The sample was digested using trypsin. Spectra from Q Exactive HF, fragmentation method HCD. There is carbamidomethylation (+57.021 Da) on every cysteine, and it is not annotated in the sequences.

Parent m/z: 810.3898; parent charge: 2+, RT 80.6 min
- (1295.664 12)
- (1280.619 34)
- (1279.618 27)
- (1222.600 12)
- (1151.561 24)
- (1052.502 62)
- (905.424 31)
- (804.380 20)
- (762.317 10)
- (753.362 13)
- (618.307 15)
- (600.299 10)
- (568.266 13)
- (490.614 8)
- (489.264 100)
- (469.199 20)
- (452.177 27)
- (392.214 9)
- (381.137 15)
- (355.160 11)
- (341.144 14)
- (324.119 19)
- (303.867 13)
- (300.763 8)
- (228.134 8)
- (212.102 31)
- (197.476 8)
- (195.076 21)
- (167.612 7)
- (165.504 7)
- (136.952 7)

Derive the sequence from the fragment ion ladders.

The 2+ precursor at m/z 810.3898 corresponds to a neutral mass of 1618.765 Da.

Start at 19.018 (water plus a proton) and follow the y series from the C-terminus:
y ion 392.214: +373.196 = a gap that this step does not resolve
y ion 489.264: +97.050 = P
y ion 618.307: +129.043 = E
y ion 804.380: +186.073 = W
y ion 905.424: +101.044 = T
y ion 1052.502: +147.078 = F
y ion 1151.561: +99.059 = V
y ion 1222.600: +71.039 = A
y ion 1279.618: +57.018 = G
From the last y ion to the intact peptide (MH+): 340.15 = a gap that this step does not resolve

In the b series, reading runs from the N-terminus and begins at a proton (1.007):
b2 212.102: +211.095 = a gap that fits N + P (order open)
b3 341.144: +129.042 = E
b ion 469.199: +128.055 = a gap that fits Q, or A + G (order open)
b ion 568.266: +99.067 = V

So far the sequence reads [211.095 Da]EGAVFTWEP[373.196 Da], with masses in place of the unread parts.

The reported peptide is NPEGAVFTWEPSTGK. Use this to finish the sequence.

Gap 211.095 -> NP (211.096)
Gap 373.196 -> STGK (373.196)
Peptide mass: 1618.763 Da (calculated).

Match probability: 99%
Peak assignments: b2-NH3 (195.076) | b2 (212.102) | int(GAV) (228.134) | b3-NH3 (324.119) | b3 (341.144) | int(PEGA) (355.160) | b4-NH3 (381.137) | y4 (392.214) | b5-NH3 (452.177) | b5 (469.199) | y5 (489.264) | b6 (568.266) | y6-H2O (600.299) | y6 (618.307) | y14^2+ (753.362) | y7 (804.380) | y8 (905.424) | y9 (1052.502) | y10 (1151.561) | y11 (1222.600) | y12 (1279.618) | y12 13C (1280.619)